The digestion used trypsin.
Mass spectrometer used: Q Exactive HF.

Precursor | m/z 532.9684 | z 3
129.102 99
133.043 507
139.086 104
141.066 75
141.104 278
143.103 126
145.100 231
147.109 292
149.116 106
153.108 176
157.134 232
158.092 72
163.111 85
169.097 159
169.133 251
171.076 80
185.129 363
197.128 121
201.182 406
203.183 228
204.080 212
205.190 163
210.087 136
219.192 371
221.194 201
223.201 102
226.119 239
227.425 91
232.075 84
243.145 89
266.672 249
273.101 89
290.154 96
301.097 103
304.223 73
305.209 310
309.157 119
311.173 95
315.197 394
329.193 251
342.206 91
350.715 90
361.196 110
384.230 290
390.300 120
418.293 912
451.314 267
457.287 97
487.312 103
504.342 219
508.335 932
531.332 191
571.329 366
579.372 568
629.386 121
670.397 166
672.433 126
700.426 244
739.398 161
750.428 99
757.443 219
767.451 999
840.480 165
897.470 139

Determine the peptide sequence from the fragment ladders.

Neutral precursor mass: 1595.883 Da, from m/z 532.9684 at charge 3+.

Stepping through the y ions from the C-terminus, beginning from water plus a proton (19.018):
y1 451.314: +432.296 = K(+304.21)
y2 508.335: +57.021 = G
y3 579.372: +71.037 = A
y4 739.398: +160.026 = C(+57.02)
y6 897.470: +158.072 = possibly A + S, or G + T (order not shown)
Going from the last y ion to the whole peptide (MH+): 699.42 = a gap that this step does not resolve

Start at 1.007 (a proton) and follow the b series from the N-terminus:
b1 418.293: +417.286 = L/I with the terminal +304.21
b3 629.386: +211.093 = possibly N + P (order not shown)
b4 700.426: +71.040 = A
b5 757.443: +57.017 = G

Given the precursor mass, the b ion at 757.443 and the y ion at 739.398 break bonds that are 101.06 apart: T

So far the sequence reads (itraq8)-L{211.093}AGTC(cam)AGK(itraq8), with masses in place of the unread parts. Mass does not tell L from I, so L stands for either.

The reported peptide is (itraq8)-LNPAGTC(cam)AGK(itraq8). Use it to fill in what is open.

NP accounts for the 211.093 gap (calc. 211.096).
Its calculated mass is 1595.891 Da, and the precursor gives 1595.883.

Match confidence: 0.99
Fragment ions:
- 451.314: y1
- 508.335: y2
- 579.372: y3
- 739.398: y4
- 897.470: y6
- 418.293: b1
- 629.386: b3
- 700.426: b4
- 757.443: b5
- 840.480: b6-H2O
- 390.300: a1
- 504.342: a2
- 672.433: a4
- 133.043: Imm-C(cam)
- 305.209: whole tag